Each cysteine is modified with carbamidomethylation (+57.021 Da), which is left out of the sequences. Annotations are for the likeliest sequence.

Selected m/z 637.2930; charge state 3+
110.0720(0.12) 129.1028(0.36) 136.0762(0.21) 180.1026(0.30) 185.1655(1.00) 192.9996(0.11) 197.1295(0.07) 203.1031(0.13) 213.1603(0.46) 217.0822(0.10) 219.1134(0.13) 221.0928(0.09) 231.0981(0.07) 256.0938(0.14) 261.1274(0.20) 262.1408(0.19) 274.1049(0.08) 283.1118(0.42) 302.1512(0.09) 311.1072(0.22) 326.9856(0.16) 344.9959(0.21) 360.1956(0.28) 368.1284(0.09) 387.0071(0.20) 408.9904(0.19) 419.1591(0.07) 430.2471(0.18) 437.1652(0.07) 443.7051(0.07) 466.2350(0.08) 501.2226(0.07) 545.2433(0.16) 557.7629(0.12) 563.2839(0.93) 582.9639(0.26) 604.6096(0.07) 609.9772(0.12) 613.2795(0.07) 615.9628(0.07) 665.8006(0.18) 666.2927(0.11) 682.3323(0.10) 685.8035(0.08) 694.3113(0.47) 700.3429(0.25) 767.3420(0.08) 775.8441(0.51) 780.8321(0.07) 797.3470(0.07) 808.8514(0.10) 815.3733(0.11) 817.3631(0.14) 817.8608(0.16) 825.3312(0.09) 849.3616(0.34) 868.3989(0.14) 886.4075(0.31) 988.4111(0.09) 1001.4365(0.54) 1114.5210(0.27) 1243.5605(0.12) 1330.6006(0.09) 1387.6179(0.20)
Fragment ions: y2 +KD 262.1408, y4 +GF 466.2350, y5 +P 563.2839, y6 +H 700.3429, y7 +D 815.3733, y8 +A 886.4075, y8^2 443.7051, y9 +D 1001.4365, y9^2 501.2226, y10 +L 1114.5210, y10^2 557.7629, y11 +E 1243.5605, y12 +S 1330.6006, y12^2 665.8006, y13 +G 1387.6179, y13^2 694.3113, y14^2 +Y 775.8441, y15^2 +M[Oxidation] 849.3616, b2 +VL 213.1603, b3 +M[Oxidation] 360.1956, y6-H2O 682.3323, y8-H2O 868.3989, y11-H2O^2 613.2795, y13-NH3^2 685.8035, y15-CH4SO^2 817.3631, a2 185.1655, prec-CH4SO^3 615.9628, int SE 217.0822, int YG 221.0928, int GSE-H2O 256.0938, int LM[Oxidation] 261.1274, int GSE 274.1049, int M[Oxidation]Y-CO 283.1118, int PGF 302.1512, int M[Oxidation]Y 311.1072, int M[Oxidation]YG 368.1284, int PGFK 430.2471, int YGSE 437.1652, imm. H 110.0720, imm. Y 136.0762, y15-CH4SO^2 M+1 817.8608
Ranked matches: {"VLM[Oxidation]YGSELDADHPGFKD": 0.99}
Formula: C84H124N20O29S; Precursor mass error: +0.4 ppm; Intensity explained: 74%; Bond coverage: 13 of 16; Precursor neutral mass: 1908.857 Da; Stretches of unproven order: V1-L2, G14-F15, K16-D17

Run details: The sample was taken from Homo sapiens. Fragmentation was done with HCD.